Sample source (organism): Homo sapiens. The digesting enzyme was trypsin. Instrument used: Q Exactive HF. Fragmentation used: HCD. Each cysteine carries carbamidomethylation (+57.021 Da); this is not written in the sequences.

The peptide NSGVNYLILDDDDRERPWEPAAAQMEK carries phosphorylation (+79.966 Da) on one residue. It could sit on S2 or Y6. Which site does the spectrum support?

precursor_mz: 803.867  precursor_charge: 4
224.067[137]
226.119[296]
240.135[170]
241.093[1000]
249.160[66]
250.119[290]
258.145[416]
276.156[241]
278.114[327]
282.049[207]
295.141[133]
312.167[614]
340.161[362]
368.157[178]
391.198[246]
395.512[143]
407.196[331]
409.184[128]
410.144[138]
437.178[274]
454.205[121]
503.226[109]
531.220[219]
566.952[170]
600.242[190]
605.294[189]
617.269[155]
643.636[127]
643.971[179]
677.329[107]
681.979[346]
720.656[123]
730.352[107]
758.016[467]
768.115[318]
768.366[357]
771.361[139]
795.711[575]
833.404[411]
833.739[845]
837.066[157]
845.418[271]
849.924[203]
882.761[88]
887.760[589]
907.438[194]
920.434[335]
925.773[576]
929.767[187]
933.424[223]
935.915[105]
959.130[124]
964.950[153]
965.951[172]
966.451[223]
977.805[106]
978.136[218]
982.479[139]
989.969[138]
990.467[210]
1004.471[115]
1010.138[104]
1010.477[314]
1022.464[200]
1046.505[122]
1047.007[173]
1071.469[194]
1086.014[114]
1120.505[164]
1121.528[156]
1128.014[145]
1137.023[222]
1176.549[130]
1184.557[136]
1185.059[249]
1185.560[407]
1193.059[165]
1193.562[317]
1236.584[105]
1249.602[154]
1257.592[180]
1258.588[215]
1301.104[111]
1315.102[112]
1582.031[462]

Ion(s) b_2 at 282.049, y_22^3+ at 887.760 and y_23^3+ at 925.773: match for S2, no match for Y6. The modification resides on S2; written in full, NS(ph)GVNYLILDDDDRERPWEPAAAQMEK.

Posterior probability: 0.99
Matched peaks:
240.135	internal-PAA
241.093	b_3-H3PO4
250.119	internal-NY-CO
258.145	y_2-H2O
276.156	y_2
278.114	internal-NY
282.049	b_2
340.161	b_4-H3PO4
391.198	internal-NYL
407.196	y_3
454.205	b_5-H3PO4
566.952	y_14^3+
605.294	y_15^3+
617.269	b_6-H3PO4
643.636	y_16^3+
643.971	y_16^3+ isotope
677.329	y_6
681.979	y_17^3+
730.352	b_7-H3PO4
758.016	y_19^3+
795.711	y_20^3+
833.404	y_21^3+
833.739	y_21^3+ isotope
845.418	y_8
849.924	y_14^2+
887.760	y_22^3+
907.438	y_15^2+
925.773	y_23^3+
964.950	y_16^2+
977.805	y_25^3+
978.136	y_25^3+ isotope
1022.464	y_17^2+
1071.469	y_18-NH3^2+
1128.014	y_19-NH3^2+
1184.557	y_20-NH3^2+
1185.059	y_20-NH3^2+ isotope
1185.560	y_20-NH3^2+ 2nd isotope
1193.059	y_20^2+
1193.562	y_20^2+ isotope
1249.602	y_21^2+
1257.592	y_11
1258.588	y_11 isotope